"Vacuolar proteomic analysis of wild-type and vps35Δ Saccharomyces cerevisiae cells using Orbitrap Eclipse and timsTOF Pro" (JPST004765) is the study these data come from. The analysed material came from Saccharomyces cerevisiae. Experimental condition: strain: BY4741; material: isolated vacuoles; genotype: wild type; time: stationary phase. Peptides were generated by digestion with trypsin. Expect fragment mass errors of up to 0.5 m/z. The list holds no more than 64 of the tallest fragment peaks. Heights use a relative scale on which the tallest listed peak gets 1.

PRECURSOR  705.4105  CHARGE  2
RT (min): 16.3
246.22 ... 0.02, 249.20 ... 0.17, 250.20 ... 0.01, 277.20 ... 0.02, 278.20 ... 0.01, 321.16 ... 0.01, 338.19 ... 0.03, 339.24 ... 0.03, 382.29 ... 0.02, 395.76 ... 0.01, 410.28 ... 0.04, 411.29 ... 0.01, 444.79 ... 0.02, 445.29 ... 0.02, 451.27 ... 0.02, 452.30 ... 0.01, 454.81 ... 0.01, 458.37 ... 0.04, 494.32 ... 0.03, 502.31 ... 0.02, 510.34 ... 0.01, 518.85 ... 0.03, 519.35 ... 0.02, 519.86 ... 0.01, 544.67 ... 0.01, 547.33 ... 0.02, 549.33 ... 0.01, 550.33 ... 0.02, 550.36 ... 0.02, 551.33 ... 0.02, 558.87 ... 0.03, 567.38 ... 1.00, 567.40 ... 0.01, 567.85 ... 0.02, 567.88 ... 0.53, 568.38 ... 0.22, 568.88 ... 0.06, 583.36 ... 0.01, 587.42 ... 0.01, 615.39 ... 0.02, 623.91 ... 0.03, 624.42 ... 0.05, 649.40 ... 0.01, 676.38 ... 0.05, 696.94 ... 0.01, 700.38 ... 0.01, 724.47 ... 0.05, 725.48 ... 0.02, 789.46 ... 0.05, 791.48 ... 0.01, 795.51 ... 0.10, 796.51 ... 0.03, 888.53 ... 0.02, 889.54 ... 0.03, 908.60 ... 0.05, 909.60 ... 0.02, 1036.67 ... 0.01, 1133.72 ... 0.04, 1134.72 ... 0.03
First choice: YIPQIAHEIVVK
Reliability: confident
Other contenders: none
Mods: none
Chemical formula: C67H108N16O17
Calculated mass: 1408.8078 Da
Precursor mass error: -1.0 ppm
Backbone bonds with an ion: 6 of 11
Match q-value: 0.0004
Taxon: Saccharomyces cerevisiae
Observed mass: 1408.806 Da
Cleavage: one end was not made by the enzyme
Order taken from the database: Y1-I2, H7-E8, I9-K12
Annotated peaks: [(458.37, "y4+"), (724.47, "y6+"), (795.51, "y7+"), (908.60, "y8+"), (518.85, "y9++"), (1133.72, "y10+"), (567.38, "y10++"), (277.20, "b2+"), (249.20, "a2+"), (725.48, "y6+ M+1"), (796.51, "y7+ M+1"), (909.60, "y8+ M+1"), (1134.72, "y10+ M+1")]